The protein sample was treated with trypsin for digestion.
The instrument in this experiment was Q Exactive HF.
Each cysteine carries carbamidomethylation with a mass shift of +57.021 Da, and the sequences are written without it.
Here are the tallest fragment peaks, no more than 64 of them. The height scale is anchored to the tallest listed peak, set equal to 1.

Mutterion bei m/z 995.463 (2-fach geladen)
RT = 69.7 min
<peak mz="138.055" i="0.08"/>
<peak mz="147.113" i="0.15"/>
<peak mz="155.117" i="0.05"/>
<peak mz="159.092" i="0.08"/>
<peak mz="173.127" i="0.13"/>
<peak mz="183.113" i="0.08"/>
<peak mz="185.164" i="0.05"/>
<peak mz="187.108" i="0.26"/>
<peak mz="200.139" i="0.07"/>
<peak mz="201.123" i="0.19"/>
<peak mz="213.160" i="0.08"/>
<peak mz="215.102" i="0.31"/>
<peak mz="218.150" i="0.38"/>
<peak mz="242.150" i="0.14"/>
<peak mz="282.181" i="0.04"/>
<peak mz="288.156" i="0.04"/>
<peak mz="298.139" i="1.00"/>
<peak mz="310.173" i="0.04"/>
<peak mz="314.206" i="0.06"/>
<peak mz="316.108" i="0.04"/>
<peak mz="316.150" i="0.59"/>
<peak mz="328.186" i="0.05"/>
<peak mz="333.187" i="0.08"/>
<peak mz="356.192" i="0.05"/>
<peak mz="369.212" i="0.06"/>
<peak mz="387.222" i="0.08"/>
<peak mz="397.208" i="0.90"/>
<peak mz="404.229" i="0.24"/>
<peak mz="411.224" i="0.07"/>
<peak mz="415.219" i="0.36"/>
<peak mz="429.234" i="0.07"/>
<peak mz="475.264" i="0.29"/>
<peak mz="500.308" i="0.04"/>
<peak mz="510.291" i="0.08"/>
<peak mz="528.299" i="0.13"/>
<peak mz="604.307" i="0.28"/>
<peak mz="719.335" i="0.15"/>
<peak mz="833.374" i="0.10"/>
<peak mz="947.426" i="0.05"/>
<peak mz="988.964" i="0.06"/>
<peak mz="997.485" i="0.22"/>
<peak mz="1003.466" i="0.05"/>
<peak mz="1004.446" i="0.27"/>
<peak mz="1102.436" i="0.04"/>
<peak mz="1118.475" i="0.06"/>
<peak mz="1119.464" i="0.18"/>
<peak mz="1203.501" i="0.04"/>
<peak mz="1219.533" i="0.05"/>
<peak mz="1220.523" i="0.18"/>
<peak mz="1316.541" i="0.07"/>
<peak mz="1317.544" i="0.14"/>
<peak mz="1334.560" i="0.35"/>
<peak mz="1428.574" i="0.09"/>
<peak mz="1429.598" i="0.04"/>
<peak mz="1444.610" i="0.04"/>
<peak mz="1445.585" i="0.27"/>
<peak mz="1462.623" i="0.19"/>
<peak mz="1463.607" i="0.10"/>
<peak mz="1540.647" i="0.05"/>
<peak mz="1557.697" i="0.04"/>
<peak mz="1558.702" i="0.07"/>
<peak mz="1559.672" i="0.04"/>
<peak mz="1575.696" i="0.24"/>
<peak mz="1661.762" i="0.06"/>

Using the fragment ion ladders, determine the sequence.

The neutral mass is 1988.911 Da for the 2+ precursor at m/z 995.463.

y-ion ladder, read starting at the C-terminus, from H2O plus a proton (19.018):
y1 147.113: +128.095 = K
y2 218.150: +71.037 = A
y3 404.229: +186.079 = W
y4 475.264: +71.035 = A
y5 604.307: +129.043 = E
y6 719.335: +115.028 = a gap consistent with D
y7 833.374: +114.039 = N
y8 947.426: +114.052 = N
y9 1004.446: +57.020 = G
y10 1119.464: +115.018 = D
y11 1220.523: +101.059 = T
y12 1334.560: +114.037 = N
y13 1462.623: +128.063 = Q
y14 1575.696: +113.073 = L/I
Interval from the last y ion to the full peptide (MH+): 414.22 = residues not identified by this step

b-ion ladder, read starting at the N-terminus, from a single proton (1.007):
b2 215.102: +214.095 = a gap (could be D + V, in either order)
b3 316.150: +101.048 = T
b4 415.219: +99.069 = V
b5 528.299: +113.080 = L/I

The steps fix {214.095}TVLQNTDGNN{115.028}EAWAK, where a mass stands for residues that they leave open. I and L are not distinguished.

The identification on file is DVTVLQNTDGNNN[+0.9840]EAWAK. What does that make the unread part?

- DV: calculated 214.095, observed 214.095
- N[+0.9840]: calculated 115.027, observed 115.028
The whole peptide comes to 1988.908 Da, against 1988.911 measured.

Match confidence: secure
Assigned peaks:
  147.113 y(1)
  159.092 Imm-W
  185.164 VL-CO internal
  187.108 a(2)
  200.139 y(2)-H2O
  201.123 y(2)-NH3
  213.160 VL internal
  215.102 b(2)
  218.150 y(2)
  242.150 LQ internal
  288.156 a(3)
  298.139 b(3)-H2O
  314.206 TVL internal
  316.150 b(3)
  356.192 LQN internal
  387.222 a(4)
  397.208 b(4)-H2O
  404.229 y(3)
  415.219 b(4)
  475.264 y(4)
  500.308 a(5)
  510.291 b(5)-H2O
  528.299 b(5)
  604.307 y(5)
  719.335 y(6)
  833.374 y(7)
  947.426 y(8)
  1004.446 y(9)
  1102.436 y(10)-NH3
  1119.464 y(10)
  1203.501 y(11)-NH3
  1220.523 y(11)
  1316.541 y(12)-H2O
  1317.544 y(12)-NH3
  1334.560 y(12)
  1444.610 y(13)-H2O
  1445.585 y(13)-NH3
  1462.623 y(13)
  1557.697 y(14)-H2O
  1558.702 y(14)-NH3
  1575.696 y(14)